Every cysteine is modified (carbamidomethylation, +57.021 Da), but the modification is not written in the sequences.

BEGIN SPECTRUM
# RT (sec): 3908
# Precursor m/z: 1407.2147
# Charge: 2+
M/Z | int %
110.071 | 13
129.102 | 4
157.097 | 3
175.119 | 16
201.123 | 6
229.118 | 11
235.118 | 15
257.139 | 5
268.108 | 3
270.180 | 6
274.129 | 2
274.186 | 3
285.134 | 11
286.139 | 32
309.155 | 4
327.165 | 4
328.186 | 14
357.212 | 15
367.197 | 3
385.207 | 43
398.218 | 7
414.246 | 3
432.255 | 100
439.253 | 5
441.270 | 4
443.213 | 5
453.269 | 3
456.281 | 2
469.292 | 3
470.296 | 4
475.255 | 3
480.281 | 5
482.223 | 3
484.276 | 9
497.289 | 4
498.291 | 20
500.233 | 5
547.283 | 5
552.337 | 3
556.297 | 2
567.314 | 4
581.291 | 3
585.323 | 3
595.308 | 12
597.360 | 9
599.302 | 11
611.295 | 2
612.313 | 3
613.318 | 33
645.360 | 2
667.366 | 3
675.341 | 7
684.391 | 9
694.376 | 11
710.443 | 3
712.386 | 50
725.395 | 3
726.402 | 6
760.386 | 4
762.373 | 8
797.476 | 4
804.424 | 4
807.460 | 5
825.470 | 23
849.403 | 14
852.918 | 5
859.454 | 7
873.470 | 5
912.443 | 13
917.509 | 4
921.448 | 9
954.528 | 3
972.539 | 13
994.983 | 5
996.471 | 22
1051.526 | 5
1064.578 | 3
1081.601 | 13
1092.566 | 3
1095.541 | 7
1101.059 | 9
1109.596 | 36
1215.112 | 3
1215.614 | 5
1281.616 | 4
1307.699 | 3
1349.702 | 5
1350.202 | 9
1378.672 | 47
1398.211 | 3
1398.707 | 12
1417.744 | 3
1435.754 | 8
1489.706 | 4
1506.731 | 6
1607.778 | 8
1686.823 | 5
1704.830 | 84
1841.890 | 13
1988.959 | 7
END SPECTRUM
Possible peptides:
* DLGVLDVIFHPTQPWVFSSGADGTVR | almost certain, 99%
Mods: none
Intensity explained: 88%
Cleavages seen: 23 of 25
Protein match: Ribosome biogenesis protein BOP1 (BOP1, Q14137)
Neutral mass: 2812.415 Da
Stretches of unproven order: G20-A21, G23-T24
Fragment matches: 110.07: immonium H, 129.10: int GV-CO, 157.10: int GV, 175.12: y1, 201.12: a2, 229.12: b2, 235.12: int HP, 257.14: int FH-CO, 270.18: int LGV, 274.19: y2, 285.13: int FH, 286.14: b3, 309.16: int PTQ-H2O, 327.17: int PTQ, 328.19: int VLD, 357.21: a4, 367.20: b4-H2O, 385.21: b4, 398.22: int IFH, 414.25: y4-H2O, 432.26: y4, 441.27: int LDVI, 470.30: a5, 475.26: int DVIF, 480.28: b5-H2O, 497.29: int VIFH, 498.29: b5, 547.28: y5, 585.32: a6, 595.31: b6-H2O, 613.32: b6, 675.34: y7, 684.39: a7, 694.38: b7-H2O, 712.39: b7, 762.37: y8, 797.48: a8, 807.46: b8-H2O, 825.47: b8, 849.40: y9, 852.92: y16++, 912.44: y17-H2O++, 921.45: y17++, 954.53: b9-H2O, 972.54: b9, 994.98: y18++, 996.47: y10, 1051.53: y19++, 1081.60: a10, 1095.54: y11, 1101.06: y20++, 1109.60: b10, 1215.11: y22++, 1215.61: y22++ isotope, 1281.62: y12, 1307.70: b12, 1349.70: y25++, 1350.20: y25++ isotope, 1378.67: y13, 1398.21: prec-H2O++, 1398.71: prec-NH3++, 1417.74: b13-H2O, 1435.75: b13, 1489.71: y14-NH3, 1506.73: y14, 1607.78: y15, 1686.82: y16-H2O, 1704.83: y16, 1841.89: y17, 1988.96: y18

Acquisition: The sample was prepared from Homo sapiens. Conditions of this sample: strain: HEK293; material: cells; extract: total proteome; method: SILAC labelling; fraction: 07. The sample was digested using trypsin. The experiment used HCD for fragmentation.